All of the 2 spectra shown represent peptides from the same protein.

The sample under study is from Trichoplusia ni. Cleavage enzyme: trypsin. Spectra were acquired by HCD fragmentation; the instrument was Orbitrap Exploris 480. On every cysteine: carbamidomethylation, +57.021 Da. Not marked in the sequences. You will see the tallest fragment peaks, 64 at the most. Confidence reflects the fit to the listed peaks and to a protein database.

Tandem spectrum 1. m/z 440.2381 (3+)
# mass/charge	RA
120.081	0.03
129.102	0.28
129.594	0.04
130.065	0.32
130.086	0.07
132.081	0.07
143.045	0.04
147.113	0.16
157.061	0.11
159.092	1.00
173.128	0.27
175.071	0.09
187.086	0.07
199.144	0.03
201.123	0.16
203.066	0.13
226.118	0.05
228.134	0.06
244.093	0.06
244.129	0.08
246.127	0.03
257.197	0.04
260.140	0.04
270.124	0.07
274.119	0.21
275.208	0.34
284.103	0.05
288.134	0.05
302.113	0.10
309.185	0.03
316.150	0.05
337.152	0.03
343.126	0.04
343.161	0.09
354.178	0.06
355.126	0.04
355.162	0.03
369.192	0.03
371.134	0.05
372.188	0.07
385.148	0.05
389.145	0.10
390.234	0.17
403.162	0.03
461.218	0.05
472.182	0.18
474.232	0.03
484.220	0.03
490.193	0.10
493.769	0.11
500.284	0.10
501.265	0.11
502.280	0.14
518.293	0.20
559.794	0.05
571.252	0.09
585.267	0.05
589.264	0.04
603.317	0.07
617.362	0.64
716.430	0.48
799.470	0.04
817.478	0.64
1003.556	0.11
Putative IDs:
1. ISDWTVVQDKK [99%]
Identified fragments: y1-H2O 129.102; y2-NH3 2+ 129.594; y1-NH3 130.086; y1 147.113; Imm-W 159.092; a2 173.128; int(SD-CO) 175.071; int(VV) 199.144; b2 201.123; int(SD) 203.066; int(VQ) 228.134; int(QD) 244.093; int(DK) 244.129; y2-H2O 257.197; int(WT-CO) 260.140; int(WT-H2O) 270.124; int(DW-CO) 274.119; y2 275.208; int(WT) 288.134; int(DW) 302.113; y5 2+ 309.185; b3 316.150; int(VQD) 343.161; int(SDW-H2O) 371.134; int(QDK) 372.188; int(DWT-H2O) 385.148; int(SDW) 389.145; y3 390.234; int(DWT) 403.162; b4-H2O 484.220; int(SDWT) 490.193; y8-NH3 2+ 493.769; y4-H2O 500.284; y4-NH3 501.265; y8 2+ 502.280; y4 518.293; y9 2+ 559.794; b5-H2O 585.267; y10 2+ 603.317; y5 617.362; y6 716.430; y7-H2O 799.470; y7 817.478; y8 1003.556

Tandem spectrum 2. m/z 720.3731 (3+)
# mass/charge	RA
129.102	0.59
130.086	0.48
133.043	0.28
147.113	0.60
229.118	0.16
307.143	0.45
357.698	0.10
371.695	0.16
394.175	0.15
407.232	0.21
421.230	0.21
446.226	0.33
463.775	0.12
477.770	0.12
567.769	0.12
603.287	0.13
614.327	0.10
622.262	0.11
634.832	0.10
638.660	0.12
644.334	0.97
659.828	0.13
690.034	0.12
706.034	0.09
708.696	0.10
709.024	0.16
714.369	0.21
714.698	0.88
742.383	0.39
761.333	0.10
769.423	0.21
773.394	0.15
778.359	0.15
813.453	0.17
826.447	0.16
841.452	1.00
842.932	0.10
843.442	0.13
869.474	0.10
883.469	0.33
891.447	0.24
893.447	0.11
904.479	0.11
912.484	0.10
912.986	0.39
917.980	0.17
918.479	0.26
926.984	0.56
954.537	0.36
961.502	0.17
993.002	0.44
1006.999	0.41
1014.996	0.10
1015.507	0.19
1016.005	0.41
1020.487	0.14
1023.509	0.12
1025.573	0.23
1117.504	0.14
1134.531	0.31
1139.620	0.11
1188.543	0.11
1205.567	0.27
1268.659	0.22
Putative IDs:
1. LDTQRGAVLANELRNNSCK [99%]
Identified fragments: y1-H2O 129.102; y1-NH3 130.086; Imm-C(cam) 133.043; y1 147.113; b2 229.118; y2 307.143; b7 2+ 371.695; y3 394.175; b8 2+ 421.230; y7 2+ 446.226; b9 2+ 477.770; y9 2+ 567.769; y10 2+ 603.287; b5 614.327; y5 622.262; b12 2+ 634.832; y17 3+ 644.334; y11 2+ 659.828; p-H2O 3+ 714.369; p-NH3 3+ 714.698; b7 742.383; y6-NH3 761.333; b14 2+ 769.423; y14 2+ 773.394; y6 778.359; a8 813.453; b15 2+ 826.447; b8 841.452; y15-NH3 2+ 842.932; b16 2+ 883.469; y7 891.447; b17-H2O 2+ 917.980; b17-NH3 2+ 918.479; b17 2+ 926.984; b9 954.537; b18 2+ 1006.999; y18-NH3 2+ 1014.996; y18-NH3 2+ M+1 1015.507; y18-NH3 2+ M+2 1016.005; y8 1020.487; y18 2+ 1023.509; b10 1025.573; y9-NH3 1117.504; y9 1134.531; b11 1139.620; y10-NH3 1188.543; y10 1205.567; b12 1268.659

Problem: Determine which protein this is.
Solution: Eukaryotic translation initiation factor 3 subunit D (LOC113492047, A0A7E5VA16).

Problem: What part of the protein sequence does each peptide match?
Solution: ISDWTVVQDKK (52-62), LDTQRGAVLANELRNNSCK (410-428).

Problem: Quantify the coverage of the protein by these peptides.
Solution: 30 of 553 residues (5%).